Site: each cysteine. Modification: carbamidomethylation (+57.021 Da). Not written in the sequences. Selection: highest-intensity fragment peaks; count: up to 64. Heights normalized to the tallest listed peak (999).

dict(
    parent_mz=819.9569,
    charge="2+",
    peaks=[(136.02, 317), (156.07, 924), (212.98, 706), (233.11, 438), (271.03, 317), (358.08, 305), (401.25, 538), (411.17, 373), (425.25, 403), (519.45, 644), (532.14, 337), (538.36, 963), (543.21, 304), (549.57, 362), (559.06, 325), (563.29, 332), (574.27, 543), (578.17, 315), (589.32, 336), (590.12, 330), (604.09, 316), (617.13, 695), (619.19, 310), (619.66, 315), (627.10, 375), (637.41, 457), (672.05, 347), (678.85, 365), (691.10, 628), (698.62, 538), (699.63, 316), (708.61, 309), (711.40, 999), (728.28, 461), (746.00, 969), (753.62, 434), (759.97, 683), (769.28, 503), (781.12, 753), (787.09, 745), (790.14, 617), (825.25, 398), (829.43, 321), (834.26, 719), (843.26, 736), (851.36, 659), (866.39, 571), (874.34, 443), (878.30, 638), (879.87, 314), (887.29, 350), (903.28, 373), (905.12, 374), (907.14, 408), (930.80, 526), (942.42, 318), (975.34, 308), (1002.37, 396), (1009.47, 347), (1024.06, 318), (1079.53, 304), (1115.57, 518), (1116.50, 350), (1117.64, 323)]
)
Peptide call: ITSSSSKPVDLIVVGH [confident]
Formula: C72H123N19O24; Explained intensity: 19%; Backbone bonds with an ion: 9 of 15; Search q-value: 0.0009; Taxon: Trichodesmium erythraeum
Marked peaks:
y1: 156.07
y2: 212.98
y4: 411.17
b6: 563.29
y6: 637.41
b7: 691.10
y8: 851.36
b9: 887.29
b10: 1002.37
b11: 1115.57
b11 iso1: 1116.50

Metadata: Species sampled: Trichodesmium erythraeum IMS101. Sample conditions: strain: IMS101. Peptides were generated by digestion with trypsin. The measurements were made on Orbitrap Fusion. MS2 resolution: low (0.5 m/z tolerance).